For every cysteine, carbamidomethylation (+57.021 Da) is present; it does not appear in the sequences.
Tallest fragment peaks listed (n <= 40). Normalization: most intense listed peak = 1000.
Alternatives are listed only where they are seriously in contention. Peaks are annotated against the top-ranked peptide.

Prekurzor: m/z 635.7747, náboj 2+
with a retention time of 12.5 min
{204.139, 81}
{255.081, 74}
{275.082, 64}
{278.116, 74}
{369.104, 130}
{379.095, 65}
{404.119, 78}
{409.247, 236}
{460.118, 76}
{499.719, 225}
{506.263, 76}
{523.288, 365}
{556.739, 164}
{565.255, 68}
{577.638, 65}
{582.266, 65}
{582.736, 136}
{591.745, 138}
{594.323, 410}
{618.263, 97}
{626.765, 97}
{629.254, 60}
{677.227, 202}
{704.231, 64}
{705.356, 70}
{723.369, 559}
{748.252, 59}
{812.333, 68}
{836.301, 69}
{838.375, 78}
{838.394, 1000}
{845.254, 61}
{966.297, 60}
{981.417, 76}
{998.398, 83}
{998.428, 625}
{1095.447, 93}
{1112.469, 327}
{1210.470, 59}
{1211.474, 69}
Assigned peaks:
275.082	internal NC
278.116	internal NY
409.247	y3
499.719	y8²⁺
506.263	y4-NH3
523.288	y4
556.739	y9²⁺
591.745	y10-NH3²⁺
594.323	y5
626.765	parent-H2O²⁺
677.227	b6
705.356	y6-H2O
723.369	y6
748.252	b7
838.394	y7
998.428	y8
1095.447	y9-NH3
1112.469	y9
Best match: ASNCDEANYVK
Conf.: very high
PTMs: only the fixed ones; Elemental formula: C51H79N15O21S; Calculated monoisotopic mass: 1269.5296 Da; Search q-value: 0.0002; Precursor neutral mass: 1269.535 Da; Cleavage: one end was not made by the enzyme; Order not shown by the fragments: A1-S2, Y9-K11

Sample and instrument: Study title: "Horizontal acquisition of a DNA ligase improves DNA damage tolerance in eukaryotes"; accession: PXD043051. Source organism: Adineta vaga. Experimental condition: material: whole animal soluble protein extract. The proteins underwent trypsin digestion. Source instrument: timsTOF Pro.